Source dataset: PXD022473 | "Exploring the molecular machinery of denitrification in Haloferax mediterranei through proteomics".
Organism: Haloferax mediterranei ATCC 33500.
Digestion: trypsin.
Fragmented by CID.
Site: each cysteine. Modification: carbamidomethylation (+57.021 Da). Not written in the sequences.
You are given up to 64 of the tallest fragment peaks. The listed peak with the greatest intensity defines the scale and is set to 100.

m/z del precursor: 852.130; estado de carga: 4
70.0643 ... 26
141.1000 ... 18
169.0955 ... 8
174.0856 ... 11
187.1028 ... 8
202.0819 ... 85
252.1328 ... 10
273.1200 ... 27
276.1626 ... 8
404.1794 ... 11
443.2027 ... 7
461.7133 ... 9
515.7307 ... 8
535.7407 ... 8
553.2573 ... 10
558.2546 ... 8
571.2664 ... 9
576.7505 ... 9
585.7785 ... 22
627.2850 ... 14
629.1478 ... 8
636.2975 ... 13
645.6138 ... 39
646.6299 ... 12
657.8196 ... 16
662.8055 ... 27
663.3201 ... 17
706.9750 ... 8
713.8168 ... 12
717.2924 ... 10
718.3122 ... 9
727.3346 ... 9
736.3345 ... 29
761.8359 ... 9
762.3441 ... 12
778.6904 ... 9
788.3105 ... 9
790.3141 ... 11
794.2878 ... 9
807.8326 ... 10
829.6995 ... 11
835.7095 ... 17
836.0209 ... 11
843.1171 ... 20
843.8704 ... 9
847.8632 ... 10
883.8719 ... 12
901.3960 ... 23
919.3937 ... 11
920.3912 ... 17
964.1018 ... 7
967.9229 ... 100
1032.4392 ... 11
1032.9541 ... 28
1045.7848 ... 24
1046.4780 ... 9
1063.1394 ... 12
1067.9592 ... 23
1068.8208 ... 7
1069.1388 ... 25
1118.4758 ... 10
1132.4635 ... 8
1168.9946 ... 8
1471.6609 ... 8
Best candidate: SNADEDRIPATTAEPAEDVDEQEDREFAER, probability 90%
Formula: C138H213N41O60
Calculated monoisotopic mass: 3404.4876 Da
Intensity explained: 61%
Backbone bonds with an ion: 13 of 29
Source protein: DUF8060 domain-containing protein (HFX_2554, I3R7M5)
Protein positions: 9-38
Organism: Haloferax mediterranei
Residues the ladder does not order: S1-N2, D4-R7, P9-A10, E17-D18, V19-E23, D24-R30
Ion assignments:
70.0643 P immonium
141.1000 PA-CO internal
169.0955 PA internal
174.0856 a(2)
202.0819 b(2)
273.1200 b(3)
461.7133 y(7)++
571.2664 PATTAE internal
585.7785 b(11)++
627.2850 b(12)-H2O++
636.2975 b(12)++
645.6138 y(16)+++
662.8055 b(13)-H2O++
727.3346 b(14)-H2O++
736.3345 b(14)++
761.8359 y(12)++
762.3441 y(12)++ 13C
788.3105 b(7)
835.7095 y(22)+++
847.8632 precursor-NH3++++
883.8719 y(14)++
901.3960 b(8)
919.3937 y(15)++
967.9229 y(16)++
1032.4392 y(17)++
1067.9592 y(18)++
1068.8208 y(28)+++
1118.4758 y(19)++
1168.9946 y(20)++
1471.6609 b(14)